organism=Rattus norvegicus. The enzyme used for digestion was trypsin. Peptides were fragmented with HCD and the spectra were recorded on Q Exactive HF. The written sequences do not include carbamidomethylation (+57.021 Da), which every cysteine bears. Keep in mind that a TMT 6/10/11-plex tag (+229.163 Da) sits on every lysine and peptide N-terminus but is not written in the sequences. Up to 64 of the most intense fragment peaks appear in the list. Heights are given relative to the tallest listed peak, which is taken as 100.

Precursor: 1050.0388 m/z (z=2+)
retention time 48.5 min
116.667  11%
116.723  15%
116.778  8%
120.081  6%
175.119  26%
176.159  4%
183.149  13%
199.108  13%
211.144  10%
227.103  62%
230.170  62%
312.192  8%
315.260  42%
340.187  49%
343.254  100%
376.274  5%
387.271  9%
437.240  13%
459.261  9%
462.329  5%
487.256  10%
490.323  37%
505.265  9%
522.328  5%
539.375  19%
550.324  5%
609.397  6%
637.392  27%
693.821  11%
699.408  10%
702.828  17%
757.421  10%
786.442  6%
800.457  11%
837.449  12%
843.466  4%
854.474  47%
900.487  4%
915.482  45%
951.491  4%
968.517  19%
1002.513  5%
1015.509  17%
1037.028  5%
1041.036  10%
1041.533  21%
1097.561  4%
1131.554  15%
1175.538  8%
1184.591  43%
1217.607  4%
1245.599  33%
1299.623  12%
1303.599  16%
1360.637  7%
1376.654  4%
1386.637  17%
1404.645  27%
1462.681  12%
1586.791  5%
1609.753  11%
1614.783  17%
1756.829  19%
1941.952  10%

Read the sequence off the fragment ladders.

Charge 2+ and m/z 1050.0388 put the neutral mass of the precursor at 2098.063 Da.

y series, read from the C-terminus, starting from water plus a proton (19.018):
y1 175.119: +156.101 = R
y3 387.271: +212.152 = a gap that could be L/I + V
y(n) 757.421: +370.150 = residues left unassigned
y(n) 854.474: +97.053 = P
y(n) 968.517: +114.043 = N
y(n) 1097.561: +129.044 = E
y(n) 1184.591: +87.030 = S
y(n) 1299.623: +115.032 = D
y(n) 1462.681: +163.058 = Y
y(n) 1609.753: +147.072 = F
y(n) 1756.829: +147.076 = F
Subtracting the last y ion from MH+: 342.24 = L/I with the terminal +229.16

b series, reading in from the N-terminus, initial value a proton (1.007):
b1 343.254: +342.247 = L/I with the terminal +229.16
b2 490.323: +147.069 = F
b3 637.392: +147.069 = F
b4 800.457: +163.065 = Y
b5 915.482: +115.025 = D
b6 1002.513: +87.031 = S
b7 1131.554: +129.041 = E
b8 1245.599: +114.045 = N

From these steps alone: LFFYDSENP<gap 370.150><gap 212.152>R. L = Leu or Ile.

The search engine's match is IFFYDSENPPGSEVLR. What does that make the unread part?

370.150 Da is PGSE, whose residues add up to 370.149.
212.152 Da is VL, whose residues add up to 212.152.
Calculated mass 2098.057 Da; observed 2098.063 Da.

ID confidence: firm
Interpreted peaks: y1+ 175.119, y3+ 387.271, y7+ 757.421, y8+ 854.474, y9+ 968.517, y10+ 1097.561, y11+ 1184.591, y12+ 1299.623, y13+ 1462.681, y14+ 1609.753, y15+ 1756.829, b1+ 343.254, b2+ 490.323, b3+ 637.392, b4+ 800.457, b5+ 915.482, b6+ 1002.513, b7+ 1131.554, b8+ 1245.599, y8-NH3+ 837.449, y9-NH3+ 951.491, a1+ 315.260, a2+ 462.329, a3+ 609.397, a8+ 1217.607, precursor-H2O++ 1041.036, precursor-NH3++ 1041.533, imm. F 120.081, intact tag 230.170